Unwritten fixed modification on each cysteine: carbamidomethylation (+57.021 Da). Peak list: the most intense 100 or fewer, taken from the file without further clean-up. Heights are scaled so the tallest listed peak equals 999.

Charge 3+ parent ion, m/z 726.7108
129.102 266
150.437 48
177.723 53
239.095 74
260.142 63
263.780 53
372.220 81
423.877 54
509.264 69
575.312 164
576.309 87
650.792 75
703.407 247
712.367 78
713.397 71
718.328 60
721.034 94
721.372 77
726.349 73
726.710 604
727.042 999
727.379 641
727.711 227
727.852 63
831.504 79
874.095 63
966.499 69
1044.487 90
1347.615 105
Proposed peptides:
  LRSDAGLESDTAMKKGETLR, probability 0.90
Mods: none | Formula: C89H156N28O33S | Calculated monoisotopic mass: 2177.1110 Da | Mass error: -0.2 ppm | Bonds covered: 5 of 19 | Taxon: Homo sapiens | Residues whose order the peaks leave open: L1-L7, E8-D10, T11-M13, G16-R20
Assigned peaks: 727.042 (p+++ isotope), 727.379 (p+++ 2nd isotope), 726.710 (p+++), 703.407 (y6), 727.711 (p+++ 3rd isotope), 575.312 (y5), 1347.615 (b13), 721.034 (p-NH3+++), 1044.487 (b10), 372.220 (y3-NH3), 831.504 (y7), 721.372 (p-NH3+++ isotope), 713.397 (b7), 260.142 (int(MK))

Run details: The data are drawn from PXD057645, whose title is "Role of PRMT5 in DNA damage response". This sample is of Homo sapiens origin. enzyme=trypsin. Instrument and fragmentation method: Orbitrap Exploris 240, HCD.